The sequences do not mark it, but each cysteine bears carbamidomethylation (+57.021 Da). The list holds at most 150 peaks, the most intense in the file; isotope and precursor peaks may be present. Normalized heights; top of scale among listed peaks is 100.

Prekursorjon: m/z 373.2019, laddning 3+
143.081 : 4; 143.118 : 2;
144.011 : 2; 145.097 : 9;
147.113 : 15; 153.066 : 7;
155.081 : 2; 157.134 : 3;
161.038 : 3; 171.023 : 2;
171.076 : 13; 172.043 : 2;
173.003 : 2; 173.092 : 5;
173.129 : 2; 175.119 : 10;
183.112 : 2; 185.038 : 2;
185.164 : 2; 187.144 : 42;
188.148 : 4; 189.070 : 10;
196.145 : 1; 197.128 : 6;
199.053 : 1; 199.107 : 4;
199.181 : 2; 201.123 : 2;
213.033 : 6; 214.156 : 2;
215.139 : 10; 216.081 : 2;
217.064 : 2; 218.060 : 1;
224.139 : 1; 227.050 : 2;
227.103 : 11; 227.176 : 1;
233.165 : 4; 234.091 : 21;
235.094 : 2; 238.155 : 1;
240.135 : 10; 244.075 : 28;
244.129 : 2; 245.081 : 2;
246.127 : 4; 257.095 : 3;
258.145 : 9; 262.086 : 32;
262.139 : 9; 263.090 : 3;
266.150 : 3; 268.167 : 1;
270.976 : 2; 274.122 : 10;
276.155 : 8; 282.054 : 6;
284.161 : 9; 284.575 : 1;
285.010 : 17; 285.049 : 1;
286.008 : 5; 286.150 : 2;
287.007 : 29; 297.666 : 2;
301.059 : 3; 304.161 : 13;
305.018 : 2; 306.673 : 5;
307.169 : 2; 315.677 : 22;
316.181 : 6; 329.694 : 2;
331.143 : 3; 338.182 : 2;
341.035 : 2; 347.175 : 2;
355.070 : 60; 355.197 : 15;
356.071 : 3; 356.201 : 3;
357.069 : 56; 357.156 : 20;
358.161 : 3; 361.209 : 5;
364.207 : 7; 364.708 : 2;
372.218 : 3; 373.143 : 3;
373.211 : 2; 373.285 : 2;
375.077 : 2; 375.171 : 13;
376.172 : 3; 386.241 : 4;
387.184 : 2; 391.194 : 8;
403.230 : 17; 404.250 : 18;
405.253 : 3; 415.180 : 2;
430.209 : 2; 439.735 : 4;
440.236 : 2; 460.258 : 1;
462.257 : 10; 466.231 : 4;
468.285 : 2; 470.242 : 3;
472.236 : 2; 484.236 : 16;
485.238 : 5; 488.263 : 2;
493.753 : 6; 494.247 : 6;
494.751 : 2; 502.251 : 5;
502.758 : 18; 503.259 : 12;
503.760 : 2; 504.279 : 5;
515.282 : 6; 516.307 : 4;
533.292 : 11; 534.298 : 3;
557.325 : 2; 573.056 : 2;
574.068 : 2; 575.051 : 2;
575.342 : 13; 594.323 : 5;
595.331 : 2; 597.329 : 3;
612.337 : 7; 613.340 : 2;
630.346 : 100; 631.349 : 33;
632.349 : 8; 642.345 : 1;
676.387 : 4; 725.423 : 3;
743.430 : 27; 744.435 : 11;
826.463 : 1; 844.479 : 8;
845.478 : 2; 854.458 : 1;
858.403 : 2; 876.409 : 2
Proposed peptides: {"ICTLPEKEK": "99%"}
Modifications: only the fixed ones | Theoretical neutral mass: 1116.5849 Da | Intensity explained: 39% | Bonds covered: 8 of 8 | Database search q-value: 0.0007 | Protein: Albumin (Alb, P07724) | Species: Mus musculus | Precursor neutral mass: 1116.584 Da | Cleavage: one end was not made by the enzyme
Ion assignments: 147.113 y1+, 246.127 a2+, 258.145 y2-H2O+, 274.122 b2+, 276.155 y2+, 306.673 y5-H2O++, 315.677 y5++, 316.181 y5++ 13C, 347.175 a3+, 355.197 int PEK, 356.201 int PEK 13C, 357.156 b3-H2O+, 358.161 b3-H2O+ 13C, 375.171 b3+, 376.172 b3+ 13C, 386.241 y3-H2O+, 404.250 y3+, 405.253 y3+ 13C, 468.285 int LPEK, 470.242 b4-H2O+, 493.753 y8-H2O++, 494.247 y8-NH3++, 494.751 y8-NH3++ 13C, 502.758 y8++, 503.259 y8++ 13C, 503.760 y8++ 13C2, 515.282 y4-H2O+, 533.292 y4+, 534.298 y4+ 13C, 612.337 y5-H2O+, 613.340 y5-H2O+ 13C, 630.346 y5+, 631.349 y5+ 13C, 632.349 y5+ 13C2, 725.423 y6-H2O+, 743.430 y6+, 744.435 y6+ 13C, 826.463 y7-H2O+, 844.479 y7+, 845.478 y7+ 13C

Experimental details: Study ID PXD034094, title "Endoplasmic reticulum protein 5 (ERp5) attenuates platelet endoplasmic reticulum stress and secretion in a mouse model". The sample is from Mus musculus. Recorded for this sample: genotype: wild type; material: platelet releasate; treatment: thrombin 0.5 U/ml; time: 5 min; sex: male. The protein sample was treated with trypsin for digestion. Instrument: Q Exactive HF, HCD.